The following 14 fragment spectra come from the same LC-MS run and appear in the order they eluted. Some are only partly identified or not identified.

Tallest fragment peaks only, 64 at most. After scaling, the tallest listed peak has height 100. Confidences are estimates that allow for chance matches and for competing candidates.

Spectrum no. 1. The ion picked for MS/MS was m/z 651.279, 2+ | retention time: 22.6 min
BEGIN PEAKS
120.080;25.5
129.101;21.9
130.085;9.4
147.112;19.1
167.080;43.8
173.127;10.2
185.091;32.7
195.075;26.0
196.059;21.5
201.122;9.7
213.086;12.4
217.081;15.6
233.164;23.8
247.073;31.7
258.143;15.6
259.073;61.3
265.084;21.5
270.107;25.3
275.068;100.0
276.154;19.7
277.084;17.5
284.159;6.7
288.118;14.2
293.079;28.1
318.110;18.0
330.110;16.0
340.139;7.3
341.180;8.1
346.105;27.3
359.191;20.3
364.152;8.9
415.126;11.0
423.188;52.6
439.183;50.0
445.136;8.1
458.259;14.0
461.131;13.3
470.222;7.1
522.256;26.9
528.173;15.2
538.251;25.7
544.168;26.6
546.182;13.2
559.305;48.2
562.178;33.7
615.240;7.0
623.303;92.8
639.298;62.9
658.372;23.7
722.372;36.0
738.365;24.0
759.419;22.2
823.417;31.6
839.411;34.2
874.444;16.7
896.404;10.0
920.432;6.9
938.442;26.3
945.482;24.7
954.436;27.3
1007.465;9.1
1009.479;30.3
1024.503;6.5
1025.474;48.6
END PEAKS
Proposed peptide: EM[Dioxidation]ADTVTVM[Oxidation]EK 90%
Modified residues: dioxidation on M2 and oxidation on M9 | From protein: Amidophosphoribosyltransferase (Fjoh_1130, A5FKV7) | Protein positions: 176-186 | Observed mass: 1300.543 Da | Residues whose order the peaks leave open: E1-M2
Fragment matches:
129.101,y1-H2O
130.085,y1-NH3
147.112,y1
258.143,y2-H2O
265.084,a2
270.107,internal-ADT-H2O
275.068,b2-H2O
276.154,y2
288.118,internal-ADT
293.079,b2
346.105,b3-H2O
359.191,y3-CH4SO
423.188,y3
458.259,y4-CH4SO
461.131,b4-H2O
522.256,y4
559.305,y5-CH4SO
562.178,b5-H2O
623.303,y5
658.372,y6-CH4SO
722.372,y6
759.419,y7-CH4SO
823.417,y7
874.444,y8-CH4SO
920.432,y8-H2O
938.442,y8
945.482,y9-CH4SO
1009.479,y9

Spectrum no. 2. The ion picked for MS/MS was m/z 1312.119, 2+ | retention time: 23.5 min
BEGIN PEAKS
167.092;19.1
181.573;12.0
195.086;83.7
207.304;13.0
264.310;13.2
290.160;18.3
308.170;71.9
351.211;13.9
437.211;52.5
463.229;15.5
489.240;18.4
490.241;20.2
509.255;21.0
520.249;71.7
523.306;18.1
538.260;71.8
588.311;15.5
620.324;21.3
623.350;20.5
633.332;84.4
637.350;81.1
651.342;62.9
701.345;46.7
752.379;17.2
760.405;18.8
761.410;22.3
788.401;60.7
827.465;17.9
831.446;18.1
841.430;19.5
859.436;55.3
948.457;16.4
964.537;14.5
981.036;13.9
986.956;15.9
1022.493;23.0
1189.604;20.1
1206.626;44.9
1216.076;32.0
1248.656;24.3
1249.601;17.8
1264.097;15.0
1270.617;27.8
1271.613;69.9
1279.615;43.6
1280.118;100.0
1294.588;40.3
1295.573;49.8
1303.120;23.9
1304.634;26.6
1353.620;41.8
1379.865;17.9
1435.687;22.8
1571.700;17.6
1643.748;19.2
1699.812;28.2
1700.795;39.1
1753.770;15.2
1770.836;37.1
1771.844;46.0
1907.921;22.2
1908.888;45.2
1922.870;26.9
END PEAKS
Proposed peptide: GHLETIHAYTNDQNLVDNM[Oxidation]HRK via the M+1 peak 70% / GHLETIHAYTN[Deamidated]DQNLVDNM[Oxidation]HRK 5% / GHLETIHAYTNDQNLVDNMH[Oxidation]RK via the M+1 peak 5%
From protein: Glyceraldehyde-3-phosphate dehydrogenase (Fjoh_0020, A5FP11) | Protein positions: 313-334 | Observed mass: 2622.223 Da (M+1 peak)
Fragment matches, taking the likeliest candidate:
167.092,a2
195.086,b2
290.160,b3-H2O
308.170,b3
437.211,b4
520.249,b5-H2O
523.306,y4-CH4SO
538.260,b5
623.350,a6
633.332,b6-H2O
637.350,y5-CH4SO
651.342,b6
701.345,y5
752.379,y6-CH4SO
760.405,a7
761.410,a7 isotope
788.401,b7
831.446,a8
841.430,b8-H2O
859.436,b8
1022.493,b9
1206.626,y10-CH4SO
1270.617,y10
1271.613,y10 isotope
1279.615,precursor-CH4SO++
1280.118,precursor-CH4SO++ isotope
1303.120,precursor-NH3++
1435.687,y12-CH4SO
1699.812,y14-CH4SO
1770.836,y15-CH4SO
1771.844,y15-CH4SO isotope

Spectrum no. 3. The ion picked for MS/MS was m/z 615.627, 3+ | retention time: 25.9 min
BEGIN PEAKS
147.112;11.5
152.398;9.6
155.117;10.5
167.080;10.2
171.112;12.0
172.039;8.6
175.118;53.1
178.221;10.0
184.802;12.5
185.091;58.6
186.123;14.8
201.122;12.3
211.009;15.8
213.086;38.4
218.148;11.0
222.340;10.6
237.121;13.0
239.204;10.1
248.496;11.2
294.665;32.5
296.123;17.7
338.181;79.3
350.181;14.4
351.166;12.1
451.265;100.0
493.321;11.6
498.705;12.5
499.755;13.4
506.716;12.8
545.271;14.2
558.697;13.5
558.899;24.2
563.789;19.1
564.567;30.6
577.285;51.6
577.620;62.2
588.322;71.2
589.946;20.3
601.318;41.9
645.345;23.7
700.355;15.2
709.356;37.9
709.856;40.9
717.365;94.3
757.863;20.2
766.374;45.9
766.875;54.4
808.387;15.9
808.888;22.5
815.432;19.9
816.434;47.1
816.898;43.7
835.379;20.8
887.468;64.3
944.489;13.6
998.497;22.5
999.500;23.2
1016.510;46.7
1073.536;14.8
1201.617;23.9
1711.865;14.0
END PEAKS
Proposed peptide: DPTNSEK[Carbamidomethyl]EAVEHIYR 75%
Observed mass: 1843.859 Da
Fragment matches:
171.112,internal-AV
175.118,y1
185.091,a2
213.086,b2
294.665,y4++
296.123,b3-H2O
338.181,y2
350.181,y5-H2O++
451.265,y3
499.755,y8-H2O++
506.716,b9-NH3++
577.285,y14+++
577.620,y14+++ isotope
588.322,y4
601.318,y9++
709.356,y11++
709.856,y11++ isotope
717.365,y5
757.863,y12-NH3++
766.374,y12++
766.875,y12++ isotope
808.387,y13-NH3++
808.888,y13-NH3++ isotope
816.434,y6
816.898,y13++
887.468,y7
998.497,y8-H2O
999.500,y8-H2O isotope
1016.510,y8
1201.617,y9

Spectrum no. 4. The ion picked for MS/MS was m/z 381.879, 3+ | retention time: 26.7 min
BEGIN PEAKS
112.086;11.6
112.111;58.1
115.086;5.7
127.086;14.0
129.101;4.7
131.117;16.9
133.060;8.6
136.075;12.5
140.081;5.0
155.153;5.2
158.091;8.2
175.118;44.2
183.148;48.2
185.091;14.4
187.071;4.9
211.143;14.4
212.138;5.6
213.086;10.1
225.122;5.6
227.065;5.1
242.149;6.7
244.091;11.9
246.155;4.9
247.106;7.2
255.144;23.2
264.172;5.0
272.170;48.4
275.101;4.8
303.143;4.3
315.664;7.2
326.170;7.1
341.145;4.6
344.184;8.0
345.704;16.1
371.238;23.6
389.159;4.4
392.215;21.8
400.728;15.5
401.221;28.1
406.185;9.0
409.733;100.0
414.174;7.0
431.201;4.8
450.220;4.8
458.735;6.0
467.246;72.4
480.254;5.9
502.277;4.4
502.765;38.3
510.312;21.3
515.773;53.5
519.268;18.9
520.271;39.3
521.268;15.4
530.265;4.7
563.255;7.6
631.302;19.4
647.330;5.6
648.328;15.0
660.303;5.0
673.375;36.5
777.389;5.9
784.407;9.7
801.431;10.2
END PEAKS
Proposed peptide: [Delta:H(2)C(2)]-LADQYRVPR 85%
Modified residues: an acetaldehyde adduct on the N-terminus | From protein: Elongation factor G (fusA, A5FMY3) | Protein positions: 133-141 | Observed mass: 1142.615 Da | Residues whose order the peaks leave open: none
Fragment matches:
112.086,immonium R-NH3
112.111,a1
136.075,immonium Y
158.091,y1-NH3
175.118,y1
183.148,a2
187.071,internal-AD
211.143,b2
244.091,internal-DQ
255.144,y2-NH3
264.172,y4++
272.170,y2
326.170,b3
345.704,y5++
371.238,y3
401.221,y6-NH3++
409.733,y6++
458.735,y7-NH3++
467.246,y7++
502.765,y8++
510.312,y4-NH3
563.255,internal-DQYR
673.375,y5-NH3
801.431,y6-NH3

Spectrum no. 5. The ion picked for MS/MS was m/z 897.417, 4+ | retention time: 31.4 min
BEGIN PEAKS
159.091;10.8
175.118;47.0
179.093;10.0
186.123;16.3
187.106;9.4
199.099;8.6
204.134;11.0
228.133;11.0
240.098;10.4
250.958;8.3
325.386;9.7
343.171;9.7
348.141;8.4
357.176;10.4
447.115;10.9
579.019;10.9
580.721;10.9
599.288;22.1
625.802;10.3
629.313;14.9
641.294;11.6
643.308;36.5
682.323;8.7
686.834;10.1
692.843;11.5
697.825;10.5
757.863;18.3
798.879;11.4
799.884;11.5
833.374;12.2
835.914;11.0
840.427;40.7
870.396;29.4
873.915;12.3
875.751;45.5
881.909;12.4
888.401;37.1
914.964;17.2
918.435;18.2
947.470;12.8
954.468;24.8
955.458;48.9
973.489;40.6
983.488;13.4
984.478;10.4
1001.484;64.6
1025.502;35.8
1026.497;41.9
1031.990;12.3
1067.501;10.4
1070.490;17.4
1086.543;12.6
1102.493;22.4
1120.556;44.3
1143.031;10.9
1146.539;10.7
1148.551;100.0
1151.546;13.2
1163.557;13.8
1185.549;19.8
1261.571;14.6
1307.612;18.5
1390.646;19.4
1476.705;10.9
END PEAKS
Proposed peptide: DREITEGSIFHVETYGLNAM[Oxidation]GSHAN[Deamidated]QLSAHER 70% / DREITEGSIFHVETYGLN[Deamidated]AM[Oxidation]GSHANQLSAHER 10%
Same sequence; the site is what is uncertain.
Observed mass: 3585.639 Da
Fragment matches, taking the likeliest candidate:
175.118,y1
228.133,internal-LN
357.176,internal-N[Deamidated]QL
599.288,y5
625.802,y11++
643.308,b11++
692.843,b12++
798.879,b14-H2O++
840.427,y7
870.396,b8-H2O
888.401,b8
955.458,y8
973.489,a9
983.488,b9-H2O
1001.484,b9
1026.497,y9
1120.556,a10
1143.031,y21-NH3++
1146.539,y10-NH3
1148.551,b10
1163.557,y10
1307.612,y12
1390.646,y13-CH4SO

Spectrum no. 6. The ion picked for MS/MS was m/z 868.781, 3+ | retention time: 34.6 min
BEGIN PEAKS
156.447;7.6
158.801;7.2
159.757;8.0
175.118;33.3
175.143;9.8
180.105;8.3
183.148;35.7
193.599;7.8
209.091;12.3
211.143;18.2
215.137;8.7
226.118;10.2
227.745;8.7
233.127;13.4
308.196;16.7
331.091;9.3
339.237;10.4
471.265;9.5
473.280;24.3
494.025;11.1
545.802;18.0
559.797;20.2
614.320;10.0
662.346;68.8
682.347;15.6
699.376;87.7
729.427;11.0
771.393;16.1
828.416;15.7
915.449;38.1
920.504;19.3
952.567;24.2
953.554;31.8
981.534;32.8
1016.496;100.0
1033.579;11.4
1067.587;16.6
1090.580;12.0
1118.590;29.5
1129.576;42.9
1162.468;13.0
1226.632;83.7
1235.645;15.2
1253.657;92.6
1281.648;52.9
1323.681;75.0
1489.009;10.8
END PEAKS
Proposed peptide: EGN[Deamidated]SILRPIHYPPITSEPENAIR 90%
Modified residues: deamidation on N3 | From protein: 2OG-Fe(II) oxygenase (Fjoh_2839, A5FG14) | Protein positions: 168-190 | Observed mass: 2603.321 Da | Residues whose order the peaks leave open: E1-R7, P8-I9, P18-E19, N20-I22
Fragment matches:
175.118,y1
183.148,internal-PI-CO
211.143,internal-PI
215.137,internal-IT
308.196,internal-PPI
473.280,y4
559.797,b10++
662.346,y12++
682.347,y6-NH3
699.376,y6
771.393,b7
828.416,y7
915.449,y8
981.534,b9
1016.496,y9
1118.590,b10
1129.576,y10
1226.632,y11
1253.657,a11
1281.648,b11
1323.681,y12

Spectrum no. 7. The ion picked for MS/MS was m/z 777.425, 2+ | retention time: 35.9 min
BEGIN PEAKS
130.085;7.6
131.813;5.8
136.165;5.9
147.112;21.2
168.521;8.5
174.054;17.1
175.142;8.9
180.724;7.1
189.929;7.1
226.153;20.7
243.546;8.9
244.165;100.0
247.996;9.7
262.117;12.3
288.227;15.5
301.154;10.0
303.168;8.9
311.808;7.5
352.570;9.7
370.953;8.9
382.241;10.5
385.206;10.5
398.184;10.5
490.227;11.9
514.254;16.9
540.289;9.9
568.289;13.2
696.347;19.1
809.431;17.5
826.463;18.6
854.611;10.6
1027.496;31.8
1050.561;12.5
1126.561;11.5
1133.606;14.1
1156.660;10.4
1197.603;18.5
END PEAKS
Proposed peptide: M[Oxidation]LHGLQIW[Dioxidation]VALPK 65% / MLH[Oxidation]GLQIW[Dioxidation]VALPK 20%
Same sequence; the site is what is uncertain.
From protein: Pirin domain protein (Fjoh_3490, A5FE66) | Protein positions: 115-127 | Observed mass: 1552.835 Da
Fragment matches, taking the likeliest candidate:
130.085,y1-NH3
147.112,y1
226.153,y2-H2O
244.165,y2
398.184,b3
514.254,b8++
568.289,b5
696.347,b6
809.431,b7
1027.496,b8
1126.561,b9
1133.606,b10-CH4SO
1156.660,y10
1197.603,b10

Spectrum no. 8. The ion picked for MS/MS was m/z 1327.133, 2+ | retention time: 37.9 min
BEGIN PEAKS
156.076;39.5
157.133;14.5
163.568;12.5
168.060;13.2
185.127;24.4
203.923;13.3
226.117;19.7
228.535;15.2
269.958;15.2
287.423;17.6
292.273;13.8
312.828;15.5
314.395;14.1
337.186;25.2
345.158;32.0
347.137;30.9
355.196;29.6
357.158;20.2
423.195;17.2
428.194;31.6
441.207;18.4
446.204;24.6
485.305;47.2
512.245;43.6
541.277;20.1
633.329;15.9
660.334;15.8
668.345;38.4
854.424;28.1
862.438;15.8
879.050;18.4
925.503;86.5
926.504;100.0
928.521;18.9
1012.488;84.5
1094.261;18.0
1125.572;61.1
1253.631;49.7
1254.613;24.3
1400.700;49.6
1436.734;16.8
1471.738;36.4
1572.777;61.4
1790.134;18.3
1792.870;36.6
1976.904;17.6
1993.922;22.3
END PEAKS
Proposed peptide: AIC[Carbamidomethyl]TLTNSGYTAFQISAWRPSTAH 99%
Modified residues: carbamidomethylation on C3 | From protein: Pyruvate kinase (Fjoh_1141, A5FKV1) | Protein positions: 377-400 | Observed mass: 2652.251 Da | Cleavage: one end was not made by the enzyme | Residues whose order the peaks leave open: A1-I2, L5-T6, N7-S8, G9-Y10, S16-A17, P20-A23
Fragment matches:
156.076,y1
157.133,a2
185.127,b2
345.158,b3
428.194,b4-H2O
446.204,b4
512.245,y5
541.277,b5-H2O
660.334,b6
668.345,y6
854.424,y7
1012.488,y9
1125.572,y10
1253.631,y11
1400.700,y12
1471.738,y13
1572.777,y14
1792.870,y16
1976.904,y18-NH3
1993.922,y18

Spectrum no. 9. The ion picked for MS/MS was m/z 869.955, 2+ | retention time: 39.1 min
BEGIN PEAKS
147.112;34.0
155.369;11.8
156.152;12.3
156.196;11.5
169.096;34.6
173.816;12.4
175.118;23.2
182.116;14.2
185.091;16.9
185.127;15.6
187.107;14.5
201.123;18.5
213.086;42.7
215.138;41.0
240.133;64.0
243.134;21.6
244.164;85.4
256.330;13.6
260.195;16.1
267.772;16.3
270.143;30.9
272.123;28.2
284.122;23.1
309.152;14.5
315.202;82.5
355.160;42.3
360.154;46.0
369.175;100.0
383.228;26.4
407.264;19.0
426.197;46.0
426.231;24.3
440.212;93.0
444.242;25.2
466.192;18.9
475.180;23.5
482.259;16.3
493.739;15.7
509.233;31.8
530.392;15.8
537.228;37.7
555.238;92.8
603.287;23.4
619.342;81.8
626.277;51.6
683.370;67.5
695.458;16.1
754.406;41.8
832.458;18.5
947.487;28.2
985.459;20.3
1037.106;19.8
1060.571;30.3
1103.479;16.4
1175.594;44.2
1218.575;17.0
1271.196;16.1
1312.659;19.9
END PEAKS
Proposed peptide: LALEHDIDVLW[Dioxidation]VGAR 35%
Observed mass: 1737.895 Da
Fragment matches:
175.118,y1
185.127,b2
603.287,y5-NH3
832.458,y7
947.487,y8
1060.571,y9
1175.594,y10
1312.659,y11

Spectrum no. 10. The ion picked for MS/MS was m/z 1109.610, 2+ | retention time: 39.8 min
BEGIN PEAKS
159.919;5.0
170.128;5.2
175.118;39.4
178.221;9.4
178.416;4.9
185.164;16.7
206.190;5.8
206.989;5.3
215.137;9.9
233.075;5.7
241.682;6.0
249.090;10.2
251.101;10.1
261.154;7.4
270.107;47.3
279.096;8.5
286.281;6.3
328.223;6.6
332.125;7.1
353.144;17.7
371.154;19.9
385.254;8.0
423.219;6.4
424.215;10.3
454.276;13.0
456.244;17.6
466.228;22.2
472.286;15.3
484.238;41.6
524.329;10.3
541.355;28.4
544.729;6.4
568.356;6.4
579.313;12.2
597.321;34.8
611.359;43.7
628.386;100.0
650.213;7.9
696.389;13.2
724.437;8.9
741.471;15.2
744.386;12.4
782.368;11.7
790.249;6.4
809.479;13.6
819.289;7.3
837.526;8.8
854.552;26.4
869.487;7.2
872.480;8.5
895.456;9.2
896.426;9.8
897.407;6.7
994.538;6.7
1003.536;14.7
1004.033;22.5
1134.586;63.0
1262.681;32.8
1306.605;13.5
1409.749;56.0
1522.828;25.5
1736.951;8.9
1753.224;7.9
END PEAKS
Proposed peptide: VLPGDTLIFKC[Trioxidation]ELISPIRR 85%
Modified residues: trioxidation on C11 | From protein: Multifunctional fusion protein (fabZ, A5FFU1) | Protein positions: 418-436 | Observed mass: 2217.205 Da | Residues whose order the peaks leave open: V1-L2, P3-D5, T6-L7, C11-E12, P16-R18
Fragment matches:
175.118,y1
185.164,a2
215.137,internal-TL
270.107,internal-PGD
328.223,internal-TLI
371.154,internal-PGDT
454.276,internal-SPIR
484.238,internal-PGDTL
524.329,y4-NH3
541.355,y4
597.321,internal-PGDTLI
611.359,y5-NH3
628.386,y5
696.389,b7
724.437,y6-NH3
741.471,y6
809.479,b8
837.526,y7-NH3
854.552,y7
994.538,y17-H2O++
1003.536,y17++
1004.033,y17++ isotope
1134.586,y9
1262.681,y10
1409.749,y11
1522.828,y12
1736.951,y14

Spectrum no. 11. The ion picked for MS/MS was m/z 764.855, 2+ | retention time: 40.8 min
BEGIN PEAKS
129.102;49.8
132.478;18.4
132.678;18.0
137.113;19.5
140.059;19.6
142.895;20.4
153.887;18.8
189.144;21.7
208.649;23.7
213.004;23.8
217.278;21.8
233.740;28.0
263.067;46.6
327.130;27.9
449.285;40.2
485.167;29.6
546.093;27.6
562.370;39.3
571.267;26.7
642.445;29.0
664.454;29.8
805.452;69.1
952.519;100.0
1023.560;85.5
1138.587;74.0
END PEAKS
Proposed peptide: M[Oxidation]DQDAFNEIFVR[Dimethyl] 85%
Modified residues: oxidation on M1 and dimethylation on R12 | From protein: Transporter, hydrophobe/amphiphile efflux-1 (HAE1) family (Fjoh_3227, A5FEW6) | Protein positions: 784-795 | Observed mass: 1527.695 Da | Residues whose order the peaks leave open: M1-D2, N7-E8, F10-R12
Fragment matches:
263.067,b2
327.130,b3-CH4SO
449.285,y3
562.370,y4
805.452,y6
952.519,y7
1023.560,y8
1138.587,y9

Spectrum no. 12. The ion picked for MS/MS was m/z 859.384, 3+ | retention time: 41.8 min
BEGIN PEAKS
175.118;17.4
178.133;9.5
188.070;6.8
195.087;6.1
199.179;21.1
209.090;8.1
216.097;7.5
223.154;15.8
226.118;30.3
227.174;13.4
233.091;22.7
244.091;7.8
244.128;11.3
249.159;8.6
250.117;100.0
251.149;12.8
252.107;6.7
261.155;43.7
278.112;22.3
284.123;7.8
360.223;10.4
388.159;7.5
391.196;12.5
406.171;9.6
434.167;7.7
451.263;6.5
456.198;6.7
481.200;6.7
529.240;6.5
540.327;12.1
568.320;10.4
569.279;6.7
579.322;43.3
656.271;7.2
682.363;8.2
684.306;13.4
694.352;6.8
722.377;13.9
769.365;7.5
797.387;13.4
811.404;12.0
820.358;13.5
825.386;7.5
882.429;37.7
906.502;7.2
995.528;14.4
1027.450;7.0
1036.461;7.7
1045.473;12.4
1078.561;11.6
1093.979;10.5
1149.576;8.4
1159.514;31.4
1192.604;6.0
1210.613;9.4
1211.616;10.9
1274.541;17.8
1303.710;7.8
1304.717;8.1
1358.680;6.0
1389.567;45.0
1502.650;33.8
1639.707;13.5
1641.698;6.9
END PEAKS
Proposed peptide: NYLN[Deamidated]GGGFLHIDDNYGMDQYIR 90%
Modified residues: deamidation on N4 | From protein: DUF4159 domain-containing protein (Fjoh_4595, A5FB29) | Protein positions: 93-114 | Observed mass: 2575.130 Da | Residues whose order the peaks leave open: N1-Y2, N4-L9, Y15-G16, Y20-I21
Fragment matches:
175.118,y1
216.097,internal-DQ-CO
223.154,internal-LH-CO
244.091,internal-DQ
250.117,a2
251.149,internal-LH
278.112,b2
391.196,b3
451.263,y3
481.200,internal-HIDD
529.240,b10-NH3++
579.322,y4
694.352,y5
820.358,y13++
825.386,y6
1045.473,y8
1159.514,y9
1274.541,y10
1389.567,y11
1502.650,y12
1639.707,y13

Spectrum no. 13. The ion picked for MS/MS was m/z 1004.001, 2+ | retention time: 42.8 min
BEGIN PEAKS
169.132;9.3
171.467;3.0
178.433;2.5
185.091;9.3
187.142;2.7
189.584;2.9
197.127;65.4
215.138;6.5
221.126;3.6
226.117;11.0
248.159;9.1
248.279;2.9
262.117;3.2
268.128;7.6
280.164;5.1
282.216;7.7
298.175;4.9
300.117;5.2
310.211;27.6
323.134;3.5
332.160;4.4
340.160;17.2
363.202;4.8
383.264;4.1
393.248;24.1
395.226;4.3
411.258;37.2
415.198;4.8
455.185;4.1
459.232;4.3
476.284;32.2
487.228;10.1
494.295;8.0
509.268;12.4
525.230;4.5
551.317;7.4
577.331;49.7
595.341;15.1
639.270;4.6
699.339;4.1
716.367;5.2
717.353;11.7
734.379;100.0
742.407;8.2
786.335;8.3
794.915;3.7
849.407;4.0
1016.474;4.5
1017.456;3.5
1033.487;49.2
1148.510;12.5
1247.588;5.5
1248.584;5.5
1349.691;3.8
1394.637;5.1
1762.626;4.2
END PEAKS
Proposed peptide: [Delta:H(2)C(2)]-LGITTTFVDPSDPQNFTK 90%
Modified residues: an acetaldehyde adduct on the N-terminus | From protein: O-acetylhomoserine/O-acetylserine sulfhydrylase (Fjoh_1491, A5FJU3) | Protein positions: 124-141 | Observed mass: 2005.987 Da | Residues whose order the peaks leave open: L1-G2, T5-F7, P10-S11, P13-Q14, T17-K18
Fragment matches:
169.132,a2
185.091,internal-PS
187.142,internal-IT-CO
197.127,b2
215.138,internal-IT
226.117,internal-PQ
248.159,y2
262.117,internal-NF
282.216,a3
300.117,internal-DPS
310.211,b3
340.160,internal-PQN
383.264,a4
393.248,b4-H2O
395.226,y3
411.258,b4
455.185,internal-DPQN
487.228,internal-PQNF
494.295,b5-H2O
509.268,y4
525.230,internal-PSDPQ
595.341,b6-H2O
639.270,internal-PSDPQN
716.367,y6-H2O
717.353,y6-NH3
734.379,y6
742.407,b7-H2O
849.407,y7
1033.487,y9
1148.510,y10
1247.588,y11
1248.584,y11 isotope

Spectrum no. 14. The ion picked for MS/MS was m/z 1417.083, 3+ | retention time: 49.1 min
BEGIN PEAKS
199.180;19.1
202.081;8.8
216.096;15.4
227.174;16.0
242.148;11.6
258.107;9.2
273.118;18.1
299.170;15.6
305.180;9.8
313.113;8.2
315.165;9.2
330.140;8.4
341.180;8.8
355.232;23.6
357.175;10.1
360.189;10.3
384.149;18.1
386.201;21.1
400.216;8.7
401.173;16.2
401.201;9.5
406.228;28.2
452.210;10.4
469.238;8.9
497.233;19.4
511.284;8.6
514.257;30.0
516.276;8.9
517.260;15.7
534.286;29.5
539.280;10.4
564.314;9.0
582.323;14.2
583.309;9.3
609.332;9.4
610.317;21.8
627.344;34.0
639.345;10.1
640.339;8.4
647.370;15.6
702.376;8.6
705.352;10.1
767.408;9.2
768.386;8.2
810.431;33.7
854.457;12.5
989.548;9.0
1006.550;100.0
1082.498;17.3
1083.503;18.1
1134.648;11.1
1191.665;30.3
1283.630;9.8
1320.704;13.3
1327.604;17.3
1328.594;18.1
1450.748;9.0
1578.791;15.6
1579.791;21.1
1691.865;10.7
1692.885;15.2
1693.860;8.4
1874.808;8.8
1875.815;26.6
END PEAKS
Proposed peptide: LIQSNALGTIELSTGLQISGVFTNVIEEEGKPVYIQTTGK via the M+1 peak 80% / LIQSNALGTIELSTGLQISGVFTN[Deamidated]VIEEEGKPVYIQTTGK 5%
A deamidated peptide is hard to tell from a heavier isotope of the unmodified one.
From protein: Aromatic amino acid hydroxylase (Fjoh_1902, A5FIM7) | Protein positions: 309-348 | Observed mass: 4248.227 Da (M+1 peak)
Fragment matches, taking the likeliest candidate:
199.180,a2
202.081,internal-SN
216.096,internal-QS
227.174,b2
242.148,internal-IQ
273.118,internal-SNA
299.170,internal-NAL
305.180,y3
315.165,internal-TNV
330.140,internal-QSN
355.232,b3
360.189,internal-PVY
386.201,internal-SNAL
400.216,internal-TGLQ
401.173,internal-QSNA
401.201,internal-GTIE
406.228,y4
516.276,y5-H2O
517.260,y5-NH3
534.286,y5
539.280,b5-NH3
609.332,b6-H2O
610.317,b6-NH3
627.344,b6
647.370,y6
702.376,internal-PVYIQT
810.431,y7
1006.550,y9
1134.648,y10
1191.665,y11
1320.704,y12
1578.791,y14
1579.791,y14 isotope
1691.865,y15

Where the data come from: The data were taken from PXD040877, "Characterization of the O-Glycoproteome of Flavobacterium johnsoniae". Species of origin: Flavobacterium johnsoniae UW101. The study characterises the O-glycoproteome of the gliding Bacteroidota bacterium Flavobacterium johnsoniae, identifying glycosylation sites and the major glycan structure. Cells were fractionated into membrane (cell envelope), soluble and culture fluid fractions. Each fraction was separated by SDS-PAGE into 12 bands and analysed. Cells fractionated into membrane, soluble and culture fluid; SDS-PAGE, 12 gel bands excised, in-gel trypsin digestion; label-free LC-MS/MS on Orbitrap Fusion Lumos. Experimental condition: strain: UW101; material: soluble fraction; extract: SDS-PAGE gel bands, trypsin digest. Proteolysis was carried out with trypsin. The instrument used was Orbitrap Fusion Lumos.